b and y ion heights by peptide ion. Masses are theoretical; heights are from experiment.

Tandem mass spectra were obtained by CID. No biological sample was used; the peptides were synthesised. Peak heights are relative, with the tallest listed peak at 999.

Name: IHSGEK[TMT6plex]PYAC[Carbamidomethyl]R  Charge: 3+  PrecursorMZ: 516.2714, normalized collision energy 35
"251.150","150" b2;"338.182","20" b3;"441.256","100" b6^2+;
"489.782","30" b7^2+;"571.314","10" b8^2+;"576.805","20" y7^2+;
"605.316","300" y8^2+;"606.832","60" b9^2+;"648.832","999" y9^2+;
"666.303","80" y5;"717.362","10" y10^2+

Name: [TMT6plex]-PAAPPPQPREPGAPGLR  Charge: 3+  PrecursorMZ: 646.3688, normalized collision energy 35
"285.672","16" y6^2+;"398.260","210" b2;"398.719","48" y8^2+;
"442.277","81" y4;"469.297","612" b3;"513.314","48" y5;
"525.296","97" y10^2+;"566.350","81" b4;"570.336","32" y6;
"571.338","129" b9^2+;"589.325","113" y11^2+;"635.859","306" b10^2+;
"637.852","258" y12^2+;"663.403","32" b5;"667.389","322" y7;
"684.385","16" b11^2+;"686.378","97" y13^2+;"712.896","81" b12^2+;
"734.905","999" y14^2+;"748.415","387" b13^2+;"770.423","242" y15^2+;
"796.431","81" y8;"796.941","32" b14^2+;"805.942","161" y16^2+;
"825.452","177" b15^2+;"881.994","387" b16^2+;"888.514","145" b7

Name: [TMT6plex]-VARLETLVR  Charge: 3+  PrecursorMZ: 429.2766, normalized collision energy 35
"175.119","320" y1;"274.187","80" y2;"278.692","210" b3^2+;
"329.239","90" b1;"335.234","20" b4^2+;"365.727","20" y6^2+;
"387.271","170" y3;"400.276","410" b2;"443.777","30" y7^2+;
"450.279","110" b6^2+;"479.296","100" y8^2+;"488.319","310" y4;
"506.821","440" b7^2+;"556.377","999" b3;"617.362","100" y5;
"730.446","80" y6;"899.551","10" b6;"1012.635","30" b7

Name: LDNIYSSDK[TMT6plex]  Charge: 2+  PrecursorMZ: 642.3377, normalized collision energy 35
"229.118","10" b2;"343.161","200" b3;"376.276","150" y1;
"414.719","10" y5^2+;"456.245","260" b4;"471.261","20" y6^2+;
"491.303","170" y2;"528.282","70" y7^2+;"578.335","280" y3;
"585.796","30" y8^2+;"619.309","380" b5;"665.367","649" y4;
"706.341","80" b6;"793.373","60" b7;"828.430","999" y5;
"908.400","70" b8;"941.514","50" y6

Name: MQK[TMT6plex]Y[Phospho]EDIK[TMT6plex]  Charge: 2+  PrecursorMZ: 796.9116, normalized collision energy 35
"260.106","10" b2;"376.276","440" y1;"488.733","80" y5^2+;
"489.360","979" y2;"495.222","20" b5^2+;"552.735","90" b6^2+;
"604.387","100" y3;"609.277","110" b7^2+;"617.364","60" b3;
"667.362","250" y6^2+;"731.391","120" y7^2+;"733.429","509" y4;
"860.394","40" b4;"976.459","70" y5;"989.436","110" b5;
"1104.463","999" b6;"1217.547","210" b7

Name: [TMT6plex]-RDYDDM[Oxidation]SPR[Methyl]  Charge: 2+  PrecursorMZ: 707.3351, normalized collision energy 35
"286.187","40" y2;"318.145","30" y5^2+;"373.219","110" y3;
"375.658","30" y6^2+;"386.271","130" b1;"447.711","30" b5^2+;
"457.190","110" y7^2+;"501.298","230" b2;"514.703","130" y8^2+;
"520.255","599" y4;"521.229","140" b6^2+;"564.745","999" b7^2+;
"613.271","310" b8^2+;"635.282","909" y5;"664.362","310" b3;
"750.309","50" y6;"779.389","869" b4;"894.415","999" b5;
"913.372","470" y7;"1028.399","130" y8;"1041.451","30" b6;
"1128.483","30" b7;"1225.536","100" b8

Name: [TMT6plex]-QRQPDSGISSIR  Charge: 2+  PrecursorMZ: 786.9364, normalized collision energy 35
"288.203","10" y2;"358.229","30" b1;"375.235","10" y3;
"462.267","20" y4;"471.254","10" b6^2+;"499.764","10" b7^2+;
"514.330","70" b2;"556.307","30" b8^2+;"599.823","40" b9^2+;
"608.326","30" y11^2+;"632.373","20" y6;"642.388","50" b3;
"643.339","80" b10^2+;"699.881","80" b11^2+;"719.405","999" y7;
"739.441","50" b4;"834.432","10" y8;"854.468","959" b5;
"931.484","100" y9;"941.500","10" b6;"1059.543","50" y10;
"1111.606","20" b8;"1198.638","20" b9;"1285.670","20" b10;
"1398.754","70" b11

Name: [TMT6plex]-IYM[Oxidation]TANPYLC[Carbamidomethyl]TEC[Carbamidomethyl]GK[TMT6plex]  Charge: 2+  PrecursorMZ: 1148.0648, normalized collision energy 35
"343.254","50" b1;"376.276","20" y1;"433.297","40" y2;
"506.318","120" b2;"593.328","140" y3;"653.353","50" b3;
"678.828","10" y9^2+;"722.370","70" y4;"754.401","60" b4;
"823.418","130" y5;"825.438","90" b5;"939.481","360" b6;
"983.449","330" y6;"1036.533","10" b7;"1096.533","200" y7;
"1199.597","60" b8;"1259.596","70" y8;"1312.681","90" b9;
"1356.649","999" y9;"1470.692","310" y10;"1472.712","40" b10;
"1541.729","140" y11;"1573.759","10" b11;"1642.777","120" y12;
"1702.802","30" b12;"1789.812","20" y13;"1862.832","10" b13;
"1952.875","50" y14

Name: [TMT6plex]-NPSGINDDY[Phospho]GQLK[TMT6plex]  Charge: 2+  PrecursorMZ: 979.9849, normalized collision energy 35
"344.213","679" b1;"376.276","500" y1;"441.266","50" b2;
"489.360","160" y2;"528.298","140" b3;"574.265","20" y7^2+;
"585.319","150" b4;"617.418","40" y3;"631.287","30" y8^2+;
"674.440","130" y4;"687.829","20" y9^2+;"698.403","280" b5;
"716.340","30" y10^2+;"759.856","50" y11^2+;"808.382","280" y12^2+;
"812.446","150" b6;"917.469","999" y5;"927.473","799" b7;
"1032.496","709" y6;"1042.500","579" b8;"1147.523","120" y7;
"1261.566","310" y8;"1285.530","80" b9;"1342.551","40" b10;
"1374.650","60" y9;"1431.672","180" y10;"1470.610","90" b11;
"1518.704","180" y11;"1583.694","230" b12;"1615.757","749" y12

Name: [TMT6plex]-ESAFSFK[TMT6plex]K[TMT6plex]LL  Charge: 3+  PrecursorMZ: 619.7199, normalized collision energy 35
"359.213","242" b1;"446.245","121" b2;"480.355","106" y4^2+;
"517.282","182" b3;"553.889","212" y5^2+;"597.405","257" y6^2+;
"602.444","227" y3;"628.358","242" b7^2+;"664.350","151" b4;
"670.939","272" y7^2+;"706.458","136" y8^2+;"749.974","999" y9^2+;
"751.382","272" b5;"806.987","76" b8^2+;"863.529","45" b9^2+;
"898.451","45" b6;"959.702","45" y4;"1106.770","30" y5;
"1193.802","30" y6;"1255.709","15" b7;"1340.871","30" y7

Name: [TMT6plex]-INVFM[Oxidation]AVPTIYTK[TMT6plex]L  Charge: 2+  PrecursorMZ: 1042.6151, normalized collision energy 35
"343.254","50" b1;"457.297","80" b2;"489.360","40" y2;
"556.366","110" b3;"590.407","60" y3;"703.434","150" b4;
"753.471","150" y4;"814.470","30" y12^2+;"850.469","90" b5;
"866.555","60" y5;"871.492","20" y13^2+;"921.507","180" b6;
"967.603","60" y6;"977.068","170" b13^2+;"1020.575","579" b7;
"1064.655","999" y7;"1163.724","140" y8;"1218.675","20" b9;
"1234.761","130" y9;"1331.760","30" b10;"1381.796","40" y10;
"1494.823","30" b11;"1528.865","100" y11;"1595.870","10" b12;
"1627.933","20" y12;"1741.976","70" y13

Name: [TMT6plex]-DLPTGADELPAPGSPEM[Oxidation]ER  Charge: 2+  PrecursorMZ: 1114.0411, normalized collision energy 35
"345.197","466" b1;"458.281","533" b2;"656.382","133" b4;
"677.292","133" y5;"713.403","67" b5;"784.440","133" b6;
"899.467","999" b7;"918.399","533" y8;"1028.510","599" b8;
"1086.488","666" y10;"1141.594","733" b9;"1199.573","200" y11;
"1309.684","400" b11;"1328.615","266" y12;"1550.790","67" b14;
"1769.801","133" y17